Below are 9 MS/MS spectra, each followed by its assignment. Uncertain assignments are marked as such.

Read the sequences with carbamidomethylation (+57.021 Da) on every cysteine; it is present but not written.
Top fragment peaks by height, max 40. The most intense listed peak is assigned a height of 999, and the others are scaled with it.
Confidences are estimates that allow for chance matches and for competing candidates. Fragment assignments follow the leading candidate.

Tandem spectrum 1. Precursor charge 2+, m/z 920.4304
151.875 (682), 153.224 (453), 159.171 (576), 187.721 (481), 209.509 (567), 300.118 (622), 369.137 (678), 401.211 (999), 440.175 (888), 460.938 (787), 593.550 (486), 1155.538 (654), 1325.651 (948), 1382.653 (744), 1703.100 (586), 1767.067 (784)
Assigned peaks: 1155.538 y9 | 1325.651 y11 +GL | 1382.653 y12 +G | 300.118 b3 +(ac)-ADA | 369.137 b4-H2O | 440.175 b5-H2O
Suggested sequence: (ac)-ADASAGGLYQCLTDISR
Conf.: 90%

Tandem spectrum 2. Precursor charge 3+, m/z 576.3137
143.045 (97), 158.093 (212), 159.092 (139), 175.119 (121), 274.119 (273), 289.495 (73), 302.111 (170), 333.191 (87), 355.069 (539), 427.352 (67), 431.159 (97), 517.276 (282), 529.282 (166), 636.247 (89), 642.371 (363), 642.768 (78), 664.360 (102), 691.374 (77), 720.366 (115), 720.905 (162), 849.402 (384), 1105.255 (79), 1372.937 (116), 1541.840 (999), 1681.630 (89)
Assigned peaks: 175.119 y1 +R | 529.282 y4 +PWA | 642.371 y5 +L | 664.360 y11++ | 720.905 y12++ +L | 1541.840 y13 +T | 158.093 a2 | 159.092 W immonium
Suggested sequence: NATLTVRDVDLPWAR
Conf.: 90%

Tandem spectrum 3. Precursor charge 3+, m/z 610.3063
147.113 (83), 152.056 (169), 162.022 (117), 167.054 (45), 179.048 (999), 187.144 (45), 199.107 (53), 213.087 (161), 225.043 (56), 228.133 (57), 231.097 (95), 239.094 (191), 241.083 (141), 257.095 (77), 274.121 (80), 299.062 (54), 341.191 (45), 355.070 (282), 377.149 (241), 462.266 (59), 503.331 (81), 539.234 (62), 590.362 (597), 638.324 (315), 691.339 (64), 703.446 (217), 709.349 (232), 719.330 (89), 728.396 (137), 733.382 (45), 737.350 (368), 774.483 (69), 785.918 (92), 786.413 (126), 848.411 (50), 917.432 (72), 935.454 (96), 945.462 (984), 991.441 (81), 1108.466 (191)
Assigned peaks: 147.113 y1 +K | 503.331 y4 +SLR | 590.362 y5 +S | 703.446 y6 +I | 774.483 y7 +A | 728.396 y13++ | 785.918 y14++ +D | 241.083 b2-H2O | 231.097 a2 | 786.413 y14++ isotope
Suggested sequence: EEDSLNHETAISSLRK
Conf.: 90%

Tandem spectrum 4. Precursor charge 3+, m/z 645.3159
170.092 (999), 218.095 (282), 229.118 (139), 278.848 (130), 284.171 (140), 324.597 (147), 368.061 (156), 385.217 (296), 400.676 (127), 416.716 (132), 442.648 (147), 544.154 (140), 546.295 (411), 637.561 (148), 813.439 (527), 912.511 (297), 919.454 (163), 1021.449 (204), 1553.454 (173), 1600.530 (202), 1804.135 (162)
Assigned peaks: 284.171 y2 +HK | 385.217 y3 +T | 813.439 y7 | 912.511 y8 +V | 218.095 a2
Suggested sequence: NMETDGFQVVTEVVTHK
Conf.: 90%

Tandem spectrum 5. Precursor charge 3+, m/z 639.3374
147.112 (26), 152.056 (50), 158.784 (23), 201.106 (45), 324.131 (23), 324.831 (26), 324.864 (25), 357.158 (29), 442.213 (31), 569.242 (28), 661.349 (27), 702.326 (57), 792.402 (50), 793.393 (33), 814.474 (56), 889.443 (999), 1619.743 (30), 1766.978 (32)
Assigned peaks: 147.112 y1 +K | 661.349 y6 | 792.402 y7 +M | 889.443 y8 +P | 702.326 b6 | 357.158 internal-PMQ
Suggested sequence: NLQQSMILVPMQTEGVK
Conf.: 90%

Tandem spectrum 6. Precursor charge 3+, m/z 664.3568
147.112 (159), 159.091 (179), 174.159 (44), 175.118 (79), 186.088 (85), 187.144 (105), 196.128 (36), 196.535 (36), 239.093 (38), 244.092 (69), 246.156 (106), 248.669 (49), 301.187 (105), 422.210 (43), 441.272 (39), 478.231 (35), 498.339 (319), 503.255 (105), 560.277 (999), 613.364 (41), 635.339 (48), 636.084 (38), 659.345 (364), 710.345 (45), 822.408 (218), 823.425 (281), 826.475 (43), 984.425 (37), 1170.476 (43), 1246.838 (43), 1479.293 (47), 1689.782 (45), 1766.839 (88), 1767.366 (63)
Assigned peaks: 175.118 y1 +R | 498.339 y4 +PLI | 613.364 y5 +D | 826.475 y8 +GGV | 710.345 b7 | 823.425 b8 +L
Suggested sequence: GTLHSDVLVNEGGVDPLIR
Conf.: 90%

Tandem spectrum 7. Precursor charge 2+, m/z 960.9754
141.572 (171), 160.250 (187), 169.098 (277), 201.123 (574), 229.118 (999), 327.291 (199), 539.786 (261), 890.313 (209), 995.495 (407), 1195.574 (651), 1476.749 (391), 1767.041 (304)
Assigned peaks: 995.495 y9 | 1195.574 y11 +AE | 1476.749 y14 +PAL | 229.118 b2 +DL | 201.123 a2 | 169.098 internal-PA
Suggested sequence: DLTDPALAEFLSDSDALK
Conf.: 60%

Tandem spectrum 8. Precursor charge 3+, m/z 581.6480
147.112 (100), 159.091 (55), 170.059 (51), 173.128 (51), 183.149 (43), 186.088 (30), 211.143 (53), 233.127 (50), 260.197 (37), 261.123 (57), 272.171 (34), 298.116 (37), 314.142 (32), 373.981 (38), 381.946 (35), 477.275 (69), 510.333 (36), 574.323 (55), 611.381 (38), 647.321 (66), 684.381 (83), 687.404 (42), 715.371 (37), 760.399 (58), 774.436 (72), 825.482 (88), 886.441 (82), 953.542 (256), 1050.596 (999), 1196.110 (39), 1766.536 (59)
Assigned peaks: 147.112 y1 +K | 574.323 y5 | 687.404 y6 +L | 774.436 y7 +S | 186.088 b2 +AN | 314.142 b3 +Q
Suggested sequence: ANQVQESVISLALENK
Conf.: 90%

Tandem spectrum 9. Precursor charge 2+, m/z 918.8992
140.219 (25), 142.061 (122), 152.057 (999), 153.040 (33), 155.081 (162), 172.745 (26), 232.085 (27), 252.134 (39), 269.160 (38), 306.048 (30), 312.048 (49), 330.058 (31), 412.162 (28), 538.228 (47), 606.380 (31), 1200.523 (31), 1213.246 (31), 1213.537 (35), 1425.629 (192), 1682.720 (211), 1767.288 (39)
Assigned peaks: 538.228 y5 | 1213.537 y12 | 1425.629 y14 +PD | 1682.720 y16 +PC | 155.081 b2 +GP | 252.134 b3 +P | 412.162 b4 +C
Suggested sequence: GPPCPDGDGLYAVGCSSK
Conf.: 90%

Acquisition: Material from Caenorhabditis elegans was analysed. RNA pulldown study to find proteins that read 5-methylcytosine (m5C) and its oxidised derivatives (hm5C, hm5Cm, f5C) in C. elegans. Biotinylated RNA baits carrying modified cytosines in single-strand, double-strand and loop contexts were incubated with whole-worm lysates from gravid adults, with beads-only and unmodified-C baits as controls, in biological triplicate. Digestion protease: trypsin. The measurements were made on Q Exactive. Fragment peaks have been charge-reduced to 1+ wherever their charge could be determined.